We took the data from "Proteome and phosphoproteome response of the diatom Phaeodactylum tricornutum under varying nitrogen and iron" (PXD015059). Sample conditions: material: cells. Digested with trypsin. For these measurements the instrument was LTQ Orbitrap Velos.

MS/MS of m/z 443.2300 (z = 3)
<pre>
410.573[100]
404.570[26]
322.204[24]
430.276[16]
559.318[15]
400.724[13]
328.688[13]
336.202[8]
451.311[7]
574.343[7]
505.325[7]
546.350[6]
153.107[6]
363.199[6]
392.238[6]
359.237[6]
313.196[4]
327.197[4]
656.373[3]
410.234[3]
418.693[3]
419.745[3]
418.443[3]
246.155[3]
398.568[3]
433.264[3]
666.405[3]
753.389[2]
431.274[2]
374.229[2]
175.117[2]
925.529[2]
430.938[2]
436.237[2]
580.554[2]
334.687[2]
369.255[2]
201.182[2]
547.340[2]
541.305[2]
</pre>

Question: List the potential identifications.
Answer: {"(+304.21)-SLS(+79.97)PEALAR": 0.90}

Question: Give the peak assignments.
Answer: y1 175.12 | y2 246.16 | y6(2+) 328.69 | y3 359.24 | y7-98(2+) 363.20 | b1 392.24 | parent-98(3+) 410.57 | y8-98(2+) 419.75 | y4 430.28 | b2 505.33 | y5-18 541.31 | y5 559.32 | b3-98 574.34 | y6 656.37